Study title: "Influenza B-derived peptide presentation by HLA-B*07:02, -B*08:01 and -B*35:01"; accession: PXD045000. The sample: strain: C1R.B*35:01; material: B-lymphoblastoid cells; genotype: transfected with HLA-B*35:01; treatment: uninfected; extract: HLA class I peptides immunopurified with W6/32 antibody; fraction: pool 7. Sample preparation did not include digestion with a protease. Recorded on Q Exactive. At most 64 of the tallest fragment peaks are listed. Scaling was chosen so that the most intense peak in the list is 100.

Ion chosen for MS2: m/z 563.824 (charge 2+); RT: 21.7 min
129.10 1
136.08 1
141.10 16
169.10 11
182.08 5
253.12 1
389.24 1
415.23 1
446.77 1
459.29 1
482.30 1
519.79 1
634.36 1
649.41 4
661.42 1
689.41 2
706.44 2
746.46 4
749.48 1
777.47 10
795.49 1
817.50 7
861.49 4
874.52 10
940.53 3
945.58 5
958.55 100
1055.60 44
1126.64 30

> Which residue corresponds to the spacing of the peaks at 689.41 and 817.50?
The distance between the peaks is 128.09, which fits the residue mass of lysine (K), 128.09.

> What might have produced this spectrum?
{"APPARPVKGAY": 0.99}

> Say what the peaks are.
- immonium Y, 136.08
- a2, 141.10
- b2, 169.10
- y1, 182.08
- y2, 253.12
- y10-NH3 2+, 519.79
- y6, 634.36
- internal PARPVK, 649.41
- b7, 689.41
- b8, 817.50
- y8, 861.49
- b9, 874.52
- y9, 958.55
- y10, 1055.60
- prec, 1126.64